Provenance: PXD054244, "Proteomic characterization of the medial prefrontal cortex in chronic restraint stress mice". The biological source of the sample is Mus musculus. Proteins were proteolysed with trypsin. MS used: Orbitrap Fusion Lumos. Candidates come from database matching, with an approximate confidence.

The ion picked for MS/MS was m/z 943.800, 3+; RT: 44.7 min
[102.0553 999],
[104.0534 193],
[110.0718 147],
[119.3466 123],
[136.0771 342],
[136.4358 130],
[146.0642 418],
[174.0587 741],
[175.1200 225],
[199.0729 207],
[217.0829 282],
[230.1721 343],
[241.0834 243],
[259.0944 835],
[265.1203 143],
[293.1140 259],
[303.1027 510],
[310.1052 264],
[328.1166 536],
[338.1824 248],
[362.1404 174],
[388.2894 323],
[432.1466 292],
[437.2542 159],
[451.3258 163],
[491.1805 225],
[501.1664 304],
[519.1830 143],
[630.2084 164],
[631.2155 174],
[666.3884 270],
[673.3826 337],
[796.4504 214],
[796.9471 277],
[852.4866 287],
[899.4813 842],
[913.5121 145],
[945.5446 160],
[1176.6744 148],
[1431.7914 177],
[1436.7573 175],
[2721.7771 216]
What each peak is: 175.1200 [y1 +R], 338.1824 [y2 +Y], 437.2542 [y3 +V], 673.3826 [y5 +VH], 899.4813 [y7 +PE], 666.3884 [y8++ +K(+304.21)], 852.4866 [y11++ +LC(+57.02)V], 945.5446 [y13++ +SV], 174.0587 [b1 +(+42.01)-M], 303.1027 [b2 +E], 432.1466 [b3 +E], 519.1830 [b4 +S], 501.1664 [b4-H2O], 630.2084 [b5-H2O], 146.0642 [a1], 491.1805 [a4], 199.0729 [int. ES-H2O], 217.0829 [int. ES], 241.0834 [int. EE-H2O], 259.0944 [int. EE], 265.1203 [int. EY-CO], 293.1140 [int. EY], 102.0553 [immonium E], 104.0534 [immonium M], 110.0718 [immonium H], 136.0771 [immonium Y]
Potential peptides:
* (+42.01)-MEESEYESVLC(+57.02)VK(+304.21)PEVHVYR: 99%
Modifications: acetylation on the N-terminus, carbamidomethylation on C11 and a TMTpro tag on K13; Molecular formula: C118[13C]7H194N28[15N]2O40S2; Cleavages seen: 12 of 19; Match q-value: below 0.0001; Protein match: Adaptin ear-binding coat-associated protein 2 (Necap2, Q9D1J1); Observed mass: 2828.378 Da